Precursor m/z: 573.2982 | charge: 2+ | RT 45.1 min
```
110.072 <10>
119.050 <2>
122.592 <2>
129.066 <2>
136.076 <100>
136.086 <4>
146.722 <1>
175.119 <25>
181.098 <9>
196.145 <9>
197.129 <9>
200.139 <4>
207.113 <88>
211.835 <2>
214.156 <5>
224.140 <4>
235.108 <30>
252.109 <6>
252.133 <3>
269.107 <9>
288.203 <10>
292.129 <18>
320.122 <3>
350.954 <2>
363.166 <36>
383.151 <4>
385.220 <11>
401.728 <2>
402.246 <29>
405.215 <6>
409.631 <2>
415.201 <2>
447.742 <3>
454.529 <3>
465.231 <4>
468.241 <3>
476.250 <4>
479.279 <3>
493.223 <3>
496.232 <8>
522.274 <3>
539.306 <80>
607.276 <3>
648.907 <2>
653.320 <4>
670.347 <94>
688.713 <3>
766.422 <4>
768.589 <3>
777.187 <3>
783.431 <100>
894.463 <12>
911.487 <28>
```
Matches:
1) AYQLMHNIR	very high, 99%
Elemental formula: C50H80N16O13S
Theoretical neutral mass: 1144.5811 Da
Bonds covered: 7 of 8
From protein: Alkaline phosphatase, tissue-nonspecific isozyme (ALPL, P05186)
Location: 205-213
Species: Homo sapiens
What each peak is: [(783.431, "y6"), (136.076, "imm Y"), (670.347, "y5"), (207.113, "a2"), (539.306, "y4"), (363.166, "b3"), (235.108, "b2"), (402.246, "y3"), (911.487, "y7"), (175.119, "y1"), (292.129, "int YQ"), (894.463, "y7-NH3"), (385.220, "y3-NH3"), (110.072, "imm H"), (288.203, "y2"), (269.107, "int MH"), (496.232, "int LMHN"), (405.215, "int YQL"), (252.109, "int HN"), (476.250, "b4"), (653.320, "y5-NH3"), (383.151, "int MHN"), (522.274, "y4-NH3")]

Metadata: Source organism: Homo sapiens. Acquired with HCD fragmentation.